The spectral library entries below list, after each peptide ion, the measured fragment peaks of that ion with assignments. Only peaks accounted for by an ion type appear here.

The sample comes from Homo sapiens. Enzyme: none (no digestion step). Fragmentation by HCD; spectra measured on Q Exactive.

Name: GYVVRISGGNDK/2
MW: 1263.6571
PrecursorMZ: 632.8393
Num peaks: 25
129.102 999 y1-H2O
130.086 536 y1-NH3
136.076 741 Y immonium
147.113 747 y1
193.097 634 a2
221.092 489 b2
320.161 246 b3
473.256 142 y9 2+
490.225 142 y5
522.795 143 y10 2+
575.327 230 b5
577.257 132 y6
623.819 122 precursor-H2O 2+
624.320 247 precursor-NH3 2+
688.417 76 b6
775.435 161 b7
829.402 122 y8-NH3
832.470 103 b8
889.480 178 b9
928.478 112 y9-NH3
945.502 159 y9
975.530 135 a10
1003.534 325 b10
1044.563 247 y10
1118.562 537 b11
Assignment confidence: 90%

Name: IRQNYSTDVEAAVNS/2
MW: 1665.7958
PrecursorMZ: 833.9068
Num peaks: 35
136.075 221 Y immonium
143.118 114 internal AV-CO
171.111 94 internal AV
187.107 90 internal DV-CO
201.087 107 internal EA
202.082 493 y2-H2O
203.066 802 y2-NH3
214.118 384 internal VN
215.101 110 internal DV
220.092 817 y2
229.118 108 internal VE
272.124 120 internal EAA
285.154 125 internal AVN
300.155 138 internal VEA
301.150 195 y3-H2O
302.135 220 y3-NH3
319.161 123 y3
415.185 77 internal DVEA
480.734 104 b8-H2O 2+
489.736 455 b8 2+
539.268 401 b9 2+
594.788 205 b10-H2O 2+
603.792 603 b10 2+
630.305 141 b11-H2O 2+
639.311 442 b11 2+
675.347 375 b5
762.390 111 b6
978.462 999 b8
1077.527 438 b9
1206.580 617 b10
1277.599 392 b11
1320.661 281 a12
1348.647 905 b12
1419.719 282 a13
1447.720 448 b13
Assignment confidence: 99%

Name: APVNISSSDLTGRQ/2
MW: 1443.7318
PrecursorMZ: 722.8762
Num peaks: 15
101.072 69 Q immonium
141.102 229 a2
169.097 443 b2
268.165 119 b3
311.171 275 internal PVN
382.209 291 b4
424.255 95 internal PVNI
461.245 94 y4
467.295 243 a5
495.294 157 b5
574.329 176 y5
863.419 337 y8
950.452 999 y9
1063.527 244 y10
1177.577 452 y11
Assignment confidence: 99%

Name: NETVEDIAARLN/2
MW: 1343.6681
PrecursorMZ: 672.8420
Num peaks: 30
102.055 172 E immonium
133.061 129 y1
173.129 201 internal TV-CO
201.123 175 internal TV
216.098 518 a2
226.082 390 b2-H2O
227.067 110 b2-NH3
229.118 105 y2-NH3
244.093 966 b2
246.145 98 y2
327.130 748 b3-H2O
328.116 84 b3-NH3
345.140 308 b3
385.219 60 y3-NH3
402.245 119 y3
426.198 238 b4-H2O
445.193 71 internal TVED
473.282 276 y4
527.296 144 y5-NH3
544.320 610 y5
640.376 115 y6-NH3
657.407 415 y6
755.410 139 y7-NH3
772.430 516 y7
883.460 84 y8-H2O
884.449 255 y8-NH3
901.472 999 y8
1000.541 546 y9
1084.568 138 y10-NH3
1101.593 495 y10
Assignment confidence: 99%

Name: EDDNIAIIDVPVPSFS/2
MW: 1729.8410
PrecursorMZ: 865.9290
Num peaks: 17
120.081 418 F immonium
235.107 93 y2-H2O
253.118 208 y2
314.148 144 internal PSF-H2O
332.160 112 internal PSF
340.152 73 y3
425.240 67 internal IDVP
437.202 999 y4
474.145 57 b4
569.220 102 b5-H2O
570.202 61 b5-NH3
587.228 90 b5
633.323 197 y6
641.245 99 b6-NH3
658.264 130 b6
754.318 82 b7-NH3
771.341 96 b7
Assignment confidence: 99%